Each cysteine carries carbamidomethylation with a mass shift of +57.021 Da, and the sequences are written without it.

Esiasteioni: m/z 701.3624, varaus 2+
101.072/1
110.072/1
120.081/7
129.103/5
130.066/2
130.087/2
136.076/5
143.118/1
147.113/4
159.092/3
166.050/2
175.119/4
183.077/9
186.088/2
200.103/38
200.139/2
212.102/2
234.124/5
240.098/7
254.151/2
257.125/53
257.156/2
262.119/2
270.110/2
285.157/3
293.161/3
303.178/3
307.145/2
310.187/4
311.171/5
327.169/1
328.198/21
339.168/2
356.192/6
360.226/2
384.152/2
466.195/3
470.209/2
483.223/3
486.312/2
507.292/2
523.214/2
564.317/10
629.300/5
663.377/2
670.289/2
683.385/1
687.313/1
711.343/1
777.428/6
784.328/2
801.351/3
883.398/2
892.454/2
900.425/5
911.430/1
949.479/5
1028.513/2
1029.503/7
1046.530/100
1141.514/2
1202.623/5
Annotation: 147.113: y1 +K, 360.226: y3 +NV, 507.292: y4 +F, 564.317: y5 +G, 663.377: y6 +V, 777.428: y7 +N, 892.454: y8 +D, 949.479: y9 +G, 1046.530: y10 +P, 1202.623: y12 +GV, 200.103: b2 +AQ, 257.125: b3 +G, 356.192: b4 +V, 129.103: y1-H2O, 130.087: y1-NH3, 1028.513: y10-H2O, 1029.503: y10-NH3, 183.077: b2-NH3, 240.098: b3-NH3, 339.168: b4-NH3, 328.198: a4, 186.088: internal QG, 234.124: internal FN-CO, 254.151: internal GVP, 262.119: internal FN, 270.110: internal PGD, 285.157: internal QGV, 311.171: internal GVPG, 384.152: internal PGDN, 483.223: internal PGDNV, 101.072: imm(Q), 120.081: imm(F)
Ranking:
1) AQGVPGDNVGFNVK | high, 99%
PTMs: none; Formula: C61H96N18O20; Error: +3.9 ppm; Explained intensity: 82%; Source protein: Elongation factor 1-alpha (TEF, Q09069); Species: Sordaria macrospora; Precursor neutral mass: 1400.710 Da; Termini: one end was not made by the enzyme; Order not fixed by the main ion series: A1-Q2, N12-V13

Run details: The analysed material came from Sordaria macrospora. Sample conditions: material: mycelium; medium: biomalt maize medium (BMM), liquid; time: 3 days growth; extract: anti-TagRFP-T pulldown, in-gel tryptic digest. Proteins were subjected to digestion with trypsin. Note that the instrument was Q Exactive HF. Fragments with a clear isotope pattern were recalculated as singly charged ions.